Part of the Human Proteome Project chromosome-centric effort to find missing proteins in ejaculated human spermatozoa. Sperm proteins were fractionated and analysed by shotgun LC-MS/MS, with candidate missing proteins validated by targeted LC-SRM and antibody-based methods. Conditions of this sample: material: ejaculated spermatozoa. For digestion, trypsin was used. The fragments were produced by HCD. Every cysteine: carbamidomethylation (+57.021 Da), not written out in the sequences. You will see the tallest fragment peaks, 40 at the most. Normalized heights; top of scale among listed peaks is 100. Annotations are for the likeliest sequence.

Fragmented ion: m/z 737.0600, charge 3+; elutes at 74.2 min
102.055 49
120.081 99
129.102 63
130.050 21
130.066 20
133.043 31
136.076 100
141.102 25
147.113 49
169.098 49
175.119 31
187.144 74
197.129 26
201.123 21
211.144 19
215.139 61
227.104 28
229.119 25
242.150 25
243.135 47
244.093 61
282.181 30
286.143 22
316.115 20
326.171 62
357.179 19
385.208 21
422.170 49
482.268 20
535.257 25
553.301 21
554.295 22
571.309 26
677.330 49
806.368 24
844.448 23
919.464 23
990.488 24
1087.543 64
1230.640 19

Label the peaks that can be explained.
147.113  y1 +K
422.170  y3 +CD
535.257  y4 +L
677.330  y6 +AA
806.368  y7 +E
919.464  y8 +L
990.488  y9 +A
1087.543  y10 +P
215.139  b2 +TI
571.309  b5 +QDL
129.102  y1-18
197.129  b2-18
326.171  b3-17
553.301  b5-18
187.144  a2
282.181  LPA internal
357.179  IQD internal
385.208  ALEA internal
102.055  immonium E
133.043  immonium C(cam)

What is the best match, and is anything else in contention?
#1 TIQDLPEVLLPALEAALCDK (good, 90%)

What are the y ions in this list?
y1, y3, y4, y6, y7, y8, y9 and y10.

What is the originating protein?
HEAT repeat-containing protein 4 (HEATR4, Q86WZ0), residues 522 to 541.

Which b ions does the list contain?
b2 and b5.